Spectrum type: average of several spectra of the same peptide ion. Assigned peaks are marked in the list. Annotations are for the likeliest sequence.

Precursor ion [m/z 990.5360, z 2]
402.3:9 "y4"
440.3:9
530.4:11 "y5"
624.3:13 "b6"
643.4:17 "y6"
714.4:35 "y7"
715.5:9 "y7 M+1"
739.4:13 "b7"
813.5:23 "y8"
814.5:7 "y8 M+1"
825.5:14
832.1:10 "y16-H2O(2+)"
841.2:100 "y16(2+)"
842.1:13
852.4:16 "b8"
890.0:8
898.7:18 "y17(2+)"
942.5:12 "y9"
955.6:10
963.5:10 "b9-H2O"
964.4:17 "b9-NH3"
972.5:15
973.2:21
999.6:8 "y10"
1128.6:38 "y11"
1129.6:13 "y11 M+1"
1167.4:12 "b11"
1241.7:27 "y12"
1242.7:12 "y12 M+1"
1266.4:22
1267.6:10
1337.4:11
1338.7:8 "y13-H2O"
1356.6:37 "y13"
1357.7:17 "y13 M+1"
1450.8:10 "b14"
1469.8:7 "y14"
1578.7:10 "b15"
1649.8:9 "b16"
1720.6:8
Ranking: {"LADPNLDLEGEVALQAAIK": "99%"}
Formula: C87H146N22O30
Share of listed intensity explained: 79%
Bond coverage: 14 of 18
Species: Schizosaccharomyces pombe
Order not shown by the fragments: L1-A2, P4-N5, A17-K19

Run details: This one is from Schizosaccharomyces pombe. The fragments were produced by CID. Expect fragment mass errors of up to 0.5 m/z.